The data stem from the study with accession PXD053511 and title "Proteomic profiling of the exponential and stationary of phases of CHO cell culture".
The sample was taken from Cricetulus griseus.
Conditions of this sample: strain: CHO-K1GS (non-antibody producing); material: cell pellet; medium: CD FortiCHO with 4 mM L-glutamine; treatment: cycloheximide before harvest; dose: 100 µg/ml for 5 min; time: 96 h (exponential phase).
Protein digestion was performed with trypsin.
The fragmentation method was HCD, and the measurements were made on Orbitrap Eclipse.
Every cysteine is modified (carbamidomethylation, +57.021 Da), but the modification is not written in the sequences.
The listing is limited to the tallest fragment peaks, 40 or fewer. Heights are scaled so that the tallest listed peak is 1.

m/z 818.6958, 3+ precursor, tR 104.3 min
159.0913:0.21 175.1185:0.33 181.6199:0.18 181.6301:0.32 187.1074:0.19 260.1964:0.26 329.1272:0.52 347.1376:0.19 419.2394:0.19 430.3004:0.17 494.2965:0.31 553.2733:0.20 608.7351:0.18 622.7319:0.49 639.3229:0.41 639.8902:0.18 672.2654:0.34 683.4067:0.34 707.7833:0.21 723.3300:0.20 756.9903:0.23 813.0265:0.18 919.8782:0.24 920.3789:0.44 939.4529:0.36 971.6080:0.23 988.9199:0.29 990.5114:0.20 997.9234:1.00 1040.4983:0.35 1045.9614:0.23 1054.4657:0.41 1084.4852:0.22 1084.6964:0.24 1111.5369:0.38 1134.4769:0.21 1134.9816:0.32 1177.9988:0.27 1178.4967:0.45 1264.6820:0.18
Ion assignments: 260.20 -> y2 +LK; 494.30 -> y4 +SF; 939.45 -> y8; 1040.50 -> y9 +T; 1111.54 -> y10 +A; 919.88 -> y17++; 997.92 -> y19++ +GV; 1054.47 -> y20++ +L; 1134.48 -> y21++ +C; 1178.00 -> y22++ +S; 187.11 -> b2 +VS; 347.14 -> b3 +C; 988.92 -> y19-H2O++; 1045.96 -> y20-NH3++; 329.13 -> b3-H2O; 159.09 -> immonium W; 920.38 -> y17++ M+1; 1134.98 -> y21++ M+1; 1178.50 -> y22++ M+1
Sequence: VSCLGVTDDGMAVATGSWDSFLK and a calcium ion in place of two protons (+37.947 Da), position not fixed by the fragments
Confidence: 0.40
Next best: something unlisted 0.60